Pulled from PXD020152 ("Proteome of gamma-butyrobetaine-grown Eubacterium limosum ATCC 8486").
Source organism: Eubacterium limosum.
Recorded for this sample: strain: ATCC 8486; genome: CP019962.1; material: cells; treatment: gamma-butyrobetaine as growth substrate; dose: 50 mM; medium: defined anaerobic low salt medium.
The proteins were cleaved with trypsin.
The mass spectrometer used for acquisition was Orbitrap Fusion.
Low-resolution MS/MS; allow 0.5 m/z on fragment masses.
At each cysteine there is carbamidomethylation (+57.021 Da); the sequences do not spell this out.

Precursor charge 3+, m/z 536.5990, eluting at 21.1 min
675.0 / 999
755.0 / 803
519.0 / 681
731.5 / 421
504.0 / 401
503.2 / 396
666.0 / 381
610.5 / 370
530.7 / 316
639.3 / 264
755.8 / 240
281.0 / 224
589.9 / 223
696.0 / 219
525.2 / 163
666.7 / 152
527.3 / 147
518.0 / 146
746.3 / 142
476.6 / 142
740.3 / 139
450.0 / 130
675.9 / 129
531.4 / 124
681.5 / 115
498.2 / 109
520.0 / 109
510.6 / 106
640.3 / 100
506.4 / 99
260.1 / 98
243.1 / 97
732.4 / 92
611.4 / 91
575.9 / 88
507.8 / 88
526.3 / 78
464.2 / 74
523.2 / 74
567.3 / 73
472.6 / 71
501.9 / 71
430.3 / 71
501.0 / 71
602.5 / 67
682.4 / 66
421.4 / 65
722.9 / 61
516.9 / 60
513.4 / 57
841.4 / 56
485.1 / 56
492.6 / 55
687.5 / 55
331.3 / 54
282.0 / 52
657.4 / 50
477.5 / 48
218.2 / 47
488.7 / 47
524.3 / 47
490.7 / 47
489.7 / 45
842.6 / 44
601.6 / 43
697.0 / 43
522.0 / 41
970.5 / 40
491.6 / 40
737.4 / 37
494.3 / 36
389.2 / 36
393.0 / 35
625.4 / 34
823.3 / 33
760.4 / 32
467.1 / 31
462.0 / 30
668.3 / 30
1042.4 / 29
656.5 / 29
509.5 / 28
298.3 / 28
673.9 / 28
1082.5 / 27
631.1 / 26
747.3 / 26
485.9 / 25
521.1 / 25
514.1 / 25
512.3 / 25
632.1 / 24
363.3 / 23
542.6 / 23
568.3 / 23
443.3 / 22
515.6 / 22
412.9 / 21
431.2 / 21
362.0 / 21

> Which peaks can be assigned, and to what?
218.2 = y(2) +AK, 331.3 = y(3) +L, 430.3 = y(4) +V, 567.3 = y(5) +H, 681.5 = y(6) +N, 841.4 = y(7) +C, 1082.5 = y(9) +LQ, 610.5 = y(10)++ +H, 675.0 = y(11)++ +E, 755.0 = y(12)++ +C, 504.0 = y(12)+++, 260.1 = b(2) +VC, 389.2 = b(3) +E, 589.9 = b(9)++, 696.0 = b(11)++ +VL, 731.5 = b(12)++ +A, 666.0 = y(11)-H2O++, 639.3 = b(5) or b(10)++, 530.7 = parent-H2O+++, 431.2 = y(4) isotope, 568.3 = y(5) isotope, 682.4 = y(6) isotope

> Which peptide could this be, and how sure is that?
VCEHLQCNHVLAK (very high, 99%)